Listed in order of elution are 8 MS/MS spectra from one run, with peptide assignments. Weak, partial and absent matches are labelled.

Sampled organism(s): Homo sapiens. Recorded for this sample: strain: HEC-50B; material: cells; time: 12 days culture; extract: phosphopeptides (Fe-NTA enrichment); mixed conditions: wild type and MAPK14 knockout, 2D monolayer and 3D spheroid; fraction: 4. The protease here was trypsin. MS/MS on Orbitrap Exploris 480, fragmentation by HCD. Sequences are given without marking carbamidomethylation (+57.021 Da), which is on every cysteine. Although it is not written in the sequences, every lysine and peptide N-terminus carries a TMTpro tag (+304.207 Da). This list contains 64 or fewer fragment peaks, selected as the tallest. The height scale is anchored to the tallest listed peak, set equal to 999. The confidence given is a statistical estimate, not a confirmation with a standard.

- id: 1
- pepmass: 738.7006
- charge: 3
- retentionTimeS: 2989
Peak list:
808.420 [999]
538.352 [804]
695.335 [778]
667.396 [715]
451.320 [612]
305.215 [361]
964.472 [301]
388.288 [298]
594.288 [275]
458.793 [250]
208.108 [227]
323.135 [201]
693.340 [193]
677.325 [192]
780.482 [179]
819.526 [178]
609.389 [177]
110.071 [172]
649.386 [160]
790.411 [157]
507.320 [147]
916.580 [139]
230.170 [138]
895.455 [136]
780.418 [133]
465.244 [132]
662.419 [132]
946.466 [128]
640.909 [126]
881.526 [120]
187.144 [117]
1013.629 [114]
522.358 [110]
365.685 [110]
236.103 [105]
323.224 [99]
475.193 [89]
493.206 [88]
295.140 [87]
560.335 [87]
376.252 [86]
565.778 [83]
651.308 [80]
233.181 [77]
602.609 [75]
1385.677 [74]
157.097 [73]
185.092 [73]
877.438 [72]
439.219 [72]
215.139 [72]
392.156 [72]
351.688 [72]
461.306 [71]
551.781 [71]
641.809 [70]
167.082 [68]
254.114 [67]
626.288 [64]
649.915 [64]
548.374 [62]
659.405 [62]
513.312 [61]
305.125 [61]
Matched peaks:
m/z 451.320: y1
m/z 538.352: y2
m/z 667.396: y3
m/z 780.482: y4
m/z 881.526: y5
m/z 465.244: b1
m/z 594.288: b2
m/z 695.335: b3
m/z 808.420: b4
m/z 895.455: b5
m/z 649.386: y3-H2O
m/z 677.325: b3-H2O
m/z 790.411: b4-H2O
m/z 877.438: b5-H2O
m/z 964.472: b6-H3PO4
m/z 157.097: PS-CO internal
m/z 167.082: PS-H2O internal
m/z 185.092: PS internal
m/z 187.144: TI-CO internal
m/z 215.139: TI internal
m/z 305.215: tag ion
Proposed sequence: CETISS(ph)PSSTLESK
Confidence in the match: probable, 85%
Could also be: CETISSPS(ph)STLESK - unlikely, 5%; CETISSPSS(ph)TLESK - unlikely, 5%
Positional isomers that this scan does not fully resolve.
Modifications: phosphorylation on S6; Formula: C77[13C]14H155N18[15N]4O36PS; Matched intensity: 57%; Source protein: Protein TANC1 (TANC1, Q9C0D5); Residues: 209-222; Species: Homo sapiens; Measured neutral mass: 2213.080 Da

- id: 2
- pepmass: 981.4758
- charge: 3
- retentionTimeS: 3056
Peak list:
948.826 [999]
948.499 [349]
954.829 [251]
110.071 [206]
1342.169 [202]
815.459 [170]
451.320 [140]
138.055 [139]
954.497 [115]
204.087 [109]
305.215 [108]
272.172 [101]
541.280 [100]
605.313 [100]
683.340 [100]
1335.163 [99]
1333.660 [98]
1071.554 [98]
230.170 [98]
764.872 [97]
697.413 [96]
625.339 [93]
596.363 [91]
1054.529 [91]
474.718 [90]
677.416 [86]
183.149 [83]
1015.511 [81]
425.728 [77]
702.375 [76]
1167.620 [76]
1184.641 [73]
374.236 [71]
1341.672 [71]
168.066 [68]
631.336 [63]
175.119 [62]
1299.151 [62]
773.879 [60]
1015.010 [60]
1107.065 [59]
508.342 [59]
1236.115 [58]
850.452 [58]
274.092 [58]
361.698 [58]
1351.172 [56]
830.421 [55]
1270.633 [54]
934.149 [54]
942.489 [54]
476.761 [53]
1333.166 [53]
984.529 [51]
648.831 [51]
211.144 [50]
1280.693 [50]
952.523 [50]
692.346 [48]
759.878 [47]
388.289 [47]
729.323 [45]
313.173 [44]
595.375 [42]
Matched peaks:
m/z 175.119: y1
m/z 272.172: y2
m/z 596.363: y5
m/z 697.413: y6
m/z 984.529: y9
m/z 1071.554: y10
m/z 1184.641: y11
m/z 1015.010: y18 2+
m/z 1107.065: y20 2+
m/z 729.323: b3
m/z 1054.529: y10-NH3
m/z 1167.620: y11-NH3
m/z 1280.693: y12-NH3
m/z 631.336: b3-H3PO4
m/z 702.375: b4-H3PO4
m/z 815.459: b5-H3PO4
m/z 952.523: b6-H3PO4
m/z 476.761: b6-H3PO4 2+
m/z 541.280: b7-H3PO4 2+
m/z 605.313: b8-H3PO4 2+
m/z 648.831: b9-H3PO4 2+
m/z 692.346: b10-H3PO4 2+
m/z 773.879: b11-H3PO4 2+
m/z 830.421: b12-H3PO4 2+
m/z 948.499: precursor-H3PO4 3+
m/z 110.071: imm H
m/z 305.215: tag ion
m/z 948.826: precursor-H3PO4 3+ isotope
m/z 1015.511: y18 2+ isotope
Proposed sequence: S(ph)QEALHEQSSYILSSAETPARPR at M+1
Confidence in the match: probable, 90%
Could also be: n/a
Modifications: phosphorylation on S1; Formula: C116[13C]7H199N34[15N]2O45P; Matched intensity: 54%; Source protein: Ubiquitin carboxyl-terminal hydrolase 40 (USP40, Q9NVE5); Residues: 1199-1221; Species: Homo sapiens; Measured neutral mass: 2941.406 Da (M+1 peak)

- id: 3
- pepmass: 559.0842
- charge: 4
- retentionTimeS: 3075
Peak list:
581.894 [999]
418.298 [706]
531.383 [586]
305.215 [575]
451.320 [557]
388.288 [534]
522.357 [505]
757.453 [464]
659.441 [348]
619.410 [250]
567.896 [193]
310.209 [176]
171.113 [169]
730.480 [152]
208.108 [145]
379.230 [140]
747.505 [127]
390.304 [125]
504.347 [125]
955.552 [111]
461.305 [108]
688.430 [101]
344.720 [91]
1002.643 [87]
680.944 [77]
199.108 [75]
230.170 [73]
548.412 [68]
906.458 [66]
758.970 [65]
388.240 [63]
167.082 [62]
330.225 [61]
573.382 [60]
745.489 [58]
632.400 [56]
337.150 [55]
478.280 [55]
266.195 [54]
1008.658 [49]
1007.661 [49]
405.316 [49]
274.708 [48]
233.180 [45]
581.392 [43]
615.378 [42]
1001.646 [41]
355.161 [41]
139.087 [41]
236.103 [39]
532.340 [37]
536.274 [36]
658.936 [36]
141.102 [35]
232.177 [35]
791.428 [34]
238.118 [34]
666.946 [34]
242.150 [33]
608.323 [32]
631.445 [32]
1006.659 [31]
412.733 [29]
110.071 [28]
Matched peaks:
m/z 451.320: y1
m/z 522.357: y2
m/z 619.410: y3
m/z 310.209: y3 2+
m/z 536.274: y7 2+
m/z 418.298: b1
m/z 531.383: b2
m/z 659.441: b3
m/z 730.480: b4
m/z 581.894: b5 2+
m/z 680.944: b7 2+
m/z 504.347: y2-H2O
m/z 688.430: y4-H3PO4
m/z 344.720: y4-H3PO4 2+
m/z 388.240: y5-H3PO4 2+
m/z 573.382: b5-NH3 2+
m/z 758.970: b9-H3PO4 2+
m/z 390.304: a1
m/z 631.445: a3
m/z 171.113: PT-CO internal
m/z 199.108: PT internal
m/z 242.150: LQ internal
m/z 745.489: LQAK internal
m/z 305.215: tag ion
Proposed sequence: ILQAKPTSS(ph)PAK
Confidence in the match: confident, 98%
Could also be: n/a
Modifications: phosphorylation on S9; Formula: C79[13C]21H173N18[15N]6O29P; Matched intensity: 64%; Source protein: Treacle protein (TCOF1, Q13428); Residues: 575-586; Species: Homo sapiens; Measured neutral mass: 2232.308 Da

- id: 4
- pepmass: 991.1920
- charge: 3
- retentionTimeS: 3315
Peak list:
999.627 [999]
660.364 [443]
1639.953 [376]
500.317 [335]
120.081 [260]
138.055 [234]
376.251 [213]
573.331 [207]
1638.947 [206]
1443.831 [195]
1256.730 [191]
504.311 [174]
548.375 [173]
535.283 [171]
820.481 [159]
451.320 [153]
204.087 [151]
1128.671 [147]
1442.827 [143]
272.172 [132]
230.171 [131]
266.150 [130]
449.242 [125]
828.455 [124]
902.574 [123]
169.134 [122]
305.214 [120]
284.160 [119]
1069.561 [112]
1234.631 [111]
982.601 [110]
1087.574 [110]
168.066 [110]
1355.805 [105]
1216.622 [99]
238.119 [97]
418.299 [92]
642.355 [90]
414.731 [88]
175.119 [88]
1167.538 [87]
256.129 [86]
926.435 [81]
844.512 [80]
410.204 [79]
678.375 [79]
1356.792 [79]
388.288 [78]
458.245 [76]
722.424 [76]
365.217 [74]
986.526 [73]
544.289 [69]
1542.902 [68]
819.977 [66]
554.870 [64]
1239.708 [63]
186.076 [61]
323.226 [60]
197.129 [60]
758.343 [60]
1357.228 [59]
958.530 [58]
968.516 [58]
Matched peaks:
m/z 175.119: y1
m/z 272.172: y2
m/z 902.574: y5
m/z 999.627: y6
m/z 500.317: y6 2+
m/z 1128.671: y7
m/z 1256.730: y8
m/z 1355.805: y9
m/z 1442.827: y10
m/z 1638.947: y12
m/z 819.977: y12 2+
m/z 376.251: b1
m/z 504.311: b2
m/z 758.343: b4
m/z 926.435: b6
m/z 982.601: y6-NH3
m/z 1239.708: y8-NH3
m/z 573.331: b3-H2O
m/z 660.364: b4-H3PO4
m/z 828.455: b6-H3PO4
m/z 986.526: b8-H3PO4
m/z 1087.574: b9-H3PO4
m/z 1167.538: b9-H2O
m/z 1234.631: b10-H3PO4
m/z 169.134: PV-CO internal
m/z 197.129: PV internal
m/z 238.119: PAS-H2O internal
m/z 256.129: PAS internal
m/z 266.150: PVS-H2O internal
m/z 284.160: PVS internal
m/z 120.081: imm F
m/z 305.214: tag ion
m/z 820.481: y12 2+ isotope
m/z 1443.831: y10 isotope
m/z 1639.953: y12 isotope
Proposed sequence: AQSS(ph)PASATFPVSVQEPPTKPR at M+1
Confidence in the match: possible, 50%
Could also be: AQS(ph)SPASATFPVSVQEPPTKPR at M+1 - possible, 45%
Positional isomers that this scan does not fully resolve.
Source protein: Histone deacetylase 4 (HDAC4, P56524); Residues: 630-651; Species: Homo sapiens; Measured neutral mass: 2970.554 Da (M+1 peak)

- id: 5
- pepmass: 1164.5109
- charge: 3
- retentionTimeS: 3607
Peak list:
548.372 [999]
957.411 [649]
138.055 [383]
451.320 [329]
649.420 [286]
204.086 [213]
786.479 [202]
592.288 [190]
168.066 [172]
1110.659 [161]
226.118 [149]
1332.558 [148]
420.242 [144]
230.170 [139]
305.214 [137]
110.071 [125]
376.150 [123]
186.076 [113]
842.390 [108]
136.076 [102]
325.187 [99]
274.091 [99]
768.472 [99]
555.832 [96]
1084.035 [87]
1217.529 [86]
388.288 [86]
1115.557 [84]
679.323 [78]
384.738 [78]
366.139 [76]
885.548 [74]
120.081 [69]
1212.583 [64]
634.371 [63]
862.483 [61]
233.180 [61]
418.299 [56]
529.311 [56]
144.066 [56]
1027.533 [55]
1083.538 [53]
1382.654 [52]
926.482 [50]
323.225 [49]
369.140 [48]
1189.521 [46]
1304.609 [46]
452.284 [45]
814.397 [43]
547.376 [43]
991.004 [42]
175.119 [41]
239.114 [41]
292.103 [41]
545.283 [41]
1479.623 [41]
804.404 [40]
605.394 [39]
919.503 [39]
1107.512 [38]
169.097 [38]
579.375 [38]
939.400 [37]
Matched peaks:
m/z 451.320: y1
m/z 548.372: y2
m/z 649.420: y3
m/z 786.479: y4
m/z 885.548: y5
m/z 1110.659: y7
m/z 555.832: y7 2+
m/z 420.242: b1
m/z 592.288: b3
m/z 679.323: b4
m/z 842.390: b5
m/z 957.411: b6
m/z 1217.529: b8
m/z 1332.558: b9
m/z 1479.623: b10
m/z 768.472: y4-H2O
m/z 384.738: y4-H2O 2+
m/z 939.400: b6-H2O
m/z 226.118: PQ internal
m/z 239.114: HT internal
m/z 325.187: PQV internal
m/z 376.150: YDP internal
m/z 110.071: imm H
m/z 120.081: imm F
m/z 136.076: imm Y
m/z 305.214: tag ion
Proposed sequence: DGDSYDPYDFS(ph)DTEEEMPQVHTPK at M+1
Confidence in the match: possible, 55%
Could also be: DGDSYDPYDFSDT(ph)EEEMPQVHTPK at M+1 - possible, 40%
Positional isomers that this scan does not fully resolve.
Source protein: DNA replication licensing factor MCM3 (MCM3, P25205); Residues: 701-724; Species: Homo sapiens; Measured neutral mass: 3490.511 Da (M+1 peak)

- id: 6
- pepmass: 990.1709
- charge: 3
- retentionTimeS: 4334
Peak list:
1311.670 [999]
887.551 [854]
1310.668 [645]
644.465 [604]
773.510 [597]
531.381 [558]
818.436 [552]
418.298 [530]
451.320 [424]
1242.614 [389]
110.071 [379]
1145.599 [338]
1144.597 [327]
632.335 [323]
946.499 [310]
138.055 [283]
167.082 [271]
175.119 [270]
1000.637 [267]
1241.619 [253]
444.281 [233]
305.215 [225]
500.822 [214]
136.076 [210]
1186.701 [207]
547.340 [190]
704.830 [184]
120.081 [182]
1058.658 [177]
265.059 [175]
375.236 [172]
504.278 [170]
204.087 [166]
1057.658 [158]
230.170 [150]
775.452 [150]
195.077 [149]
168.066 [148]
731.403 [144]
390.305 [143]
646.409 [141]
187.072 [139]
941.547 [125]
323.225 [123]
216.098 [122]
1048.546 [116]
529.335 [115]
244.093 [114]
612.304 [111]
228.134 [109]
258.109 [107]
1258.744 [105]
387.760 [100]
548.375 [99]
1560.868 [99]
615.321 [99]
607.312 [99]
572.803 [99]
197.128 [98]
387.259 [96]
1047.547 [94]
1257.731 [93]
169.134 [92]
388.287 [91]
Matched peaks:
m/z 175.119: y1
m/z 375.236: y3
m/z 504.278: y4
m/z 632.335: y5
m/z 731.403: y6
m/z 818.436: y7
m/z 946.499: y8
m/z 1047.547: y9
m/z 1144.597: y10
m/z 572.803: y10 2+
m/z 704.830: y12 2+
m/z 418.298: b1
m/z 531.381: b2
m/z 644.465: b3
m/z 773.510: b4
m/z 887.551: b5
m/z 1000.637: b6
m/z 1057.658: b7
m/z 1186.701: b8
m/z 1257.731: b9
m/z 607.312: y11-H3PO4 2+
m/z 1310.668: y12-H3PO4
m/z 390.305: a1
m/z 187.072: GE internal
m/z 216.098: SQ internal
m/z 228.134: NL internal
m/z 244.093: EN internal
m/z 258.109: QE internal
m/z 265.059: PS(ph) internal
m/z 305.215: tag ion
m/z 1048.546: y9 isotope
m/z 1058.658: b7 isotope
m/z 1145.599: y10 isotope
m/z 1258.744: b9 isotope
m/z 1311.670: y12-H3PO4 isotope
Proposed sequence: ILLENLGEASSQPS(ph)PTQSVQETVR at M+1
Confidence in the match: confident, 98%
Could also be: n/a
Modifications: phosphorylation on S14; Formula: C117[13C]7H209N32[15N]2O47P; Matched intensity: 66%; Source protein: Intermembrane lipid transfer protein VPS13C (VPS13C, Q709C8); Residues: 1881-1904; Species: Homo sapiens; Measured neutral mass: 2967.491 Da (M+1 peak)

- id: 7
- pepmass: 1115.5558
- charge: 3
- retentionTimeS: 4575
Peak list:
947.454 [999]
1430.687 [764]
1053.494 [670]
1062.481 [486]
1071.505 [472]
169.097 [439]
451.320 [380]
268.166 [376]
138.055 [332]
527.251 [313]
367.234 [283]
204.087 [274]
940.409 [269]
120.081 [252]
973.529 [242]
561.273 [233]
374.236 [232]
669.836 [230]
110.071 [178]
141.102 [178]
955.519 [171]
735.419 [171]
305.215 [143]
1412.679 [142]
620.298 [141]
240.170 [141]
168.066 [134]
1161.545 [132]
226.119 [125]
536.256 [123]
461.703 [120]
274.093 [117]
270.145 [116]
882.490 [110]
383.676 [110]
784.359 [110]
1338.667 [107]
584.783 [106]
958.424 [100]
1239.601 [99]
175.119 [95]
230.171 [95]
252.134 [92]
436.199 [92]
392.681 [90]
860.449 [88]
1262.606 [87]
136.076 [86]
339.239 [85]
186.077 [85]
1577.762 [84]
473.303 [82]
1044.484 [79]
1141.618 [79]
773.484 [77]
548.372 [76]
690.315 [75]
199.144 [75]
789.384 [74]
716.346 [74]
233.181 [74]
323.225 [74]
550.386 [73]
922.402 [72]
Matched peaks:
m/z 175.119: y1
m/z 561.273: y7
m/z 690.315: y8
m/z 789.384: y9
m/z 947.454: y11
m/z 1062.481: y12
m/z 1161.545: y13
m/z 1262.606: y14
m/z 1430.687: y16
m/z 1577.762: y17
m/z 784.359: b4
m/z 958.424: b6
m/z 1071.505: b7
m/z 1239.601: b9
m/z 1338.667: b10
m/z 1044.484: y12-H2O
m/z 1412.679: y16-H2O
m/z 860.449: b6-H3PO4
m/z 940.409: b6-H2O
m/z 973.529: b7-H3PO4
m/z 1053.494: b7-H2O
m/z 1141.618: b9-H3PO4
m/z 141.102: PA-CO internal
m/z 169.097: PA internal
m/z 199.144: VV internal
m/z 252.134: PAT-H2O internal
m/z 268.166: PAV internal
m/z 270.145: PAT internal
m/z 367.234: PAVV internal
m/z 120.081: imm F
m/z 305.215: tag ion
Proposed sequence: S(ph)PSQSSLPAVVVETFPATVN(deam)GTVEGGSGAGR at M+1
Confidence in the match: probable, 90%
Could also be: n/a
Modifications: phosphorylation on S1 and deamidation on N20; Formula: C134[13C]7H229N36[15N]2O53P; Matched intensity: 62%; Source protein: Isoform BIN1-10-13 of Myc box-dependent-interacting protein 1 (BIN1, O00499-9); Residues: 300-330; Species: Homo sapiens; Measured neutral mass: 3343.646 Da (M+1 peak)

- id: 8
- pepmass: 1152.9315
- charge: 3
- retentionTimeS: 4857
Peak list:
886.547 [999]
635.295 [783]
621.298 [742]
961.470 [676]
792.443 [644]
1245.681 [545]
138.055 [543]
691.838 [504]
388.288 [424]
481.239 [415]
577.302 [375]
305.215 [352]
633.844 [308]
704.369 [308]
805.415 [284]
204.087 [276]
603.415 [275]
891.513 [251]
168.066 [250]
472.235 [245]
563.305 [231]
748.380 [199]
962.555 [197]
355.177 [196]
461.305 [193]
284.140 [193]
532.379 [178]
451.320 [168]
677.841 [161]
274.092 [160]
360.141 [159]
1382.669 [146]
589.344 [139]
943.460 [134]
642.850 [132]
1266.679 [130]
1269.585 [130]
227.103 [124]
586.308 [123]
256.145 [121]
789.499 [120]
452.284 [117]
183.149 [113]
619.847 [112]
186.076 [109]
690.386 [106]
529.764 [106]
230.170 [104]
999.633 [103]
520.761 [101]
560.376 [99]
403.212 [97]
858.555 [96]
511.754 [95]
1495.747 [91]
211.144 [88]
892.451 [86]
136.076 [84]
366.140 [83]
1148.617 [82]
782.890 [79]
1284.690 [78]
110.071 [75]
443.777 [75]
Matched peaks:
m/z 360.141: y3
m/z 792.443: y4
m/z 891.513: y5
m/z 962.555: y6
m/z 1245.681: y8
m/z 452.284: b1
m/z 589.344: b2
m/z 704.369: b3
m/z 805.415: b4
m/z 403.212: b4 2+
m/z 892.451: b5
m/z 1269.585: b8
m/z 635.295: b8 2+
m/z 1382.669: b9
m/z 691.838: b9 2+
m/z 1495.747: b10
m/z 748.380: b10 2+
m/z 961.470: b6-H3PO4
m/z 481.239: b6-H3PO4 2+
m/z 529.764: b7-H3PO4 2+
m/z 586.308: b8-H3PO4 2+
m/z 1284.690: b9-H3PO4
m/z 642.850: b9-H3PO4 2+
m/z 782.890: b11-H2O 2+
m/z 183.149: PL-CO internal
m/z 211.144: PL internal
m/z 227.103: PE internal
m/z 256.145: PW-CO internal
m/z 284.140: PW internal
m/z 355.177: PWA internal
m/z 532.379: VK internal
m/z 603.415: AVK internal
m/z 789.499: WAVK internal
m/z 886.547: PWAVK internal
m/z 110.071: imm H
m/z 305.215: tag ion
Proposed sequence: FHDTSS(ph)PLLISGTSAAELPWAVKPED
Confidence in the match: probable, 95%
Could also be: n/a
Modifications: phosphorylation on S6; Formula: C141[13C]14H241N32[15N]4O50P; Matched intensity: 62%; Source protein: Epidermal growth factor receptor substrate 15 (EPS15, P42566); Residues: 103-128; Species: Homo sapiens; Measured neutral mass: 3455.773 Da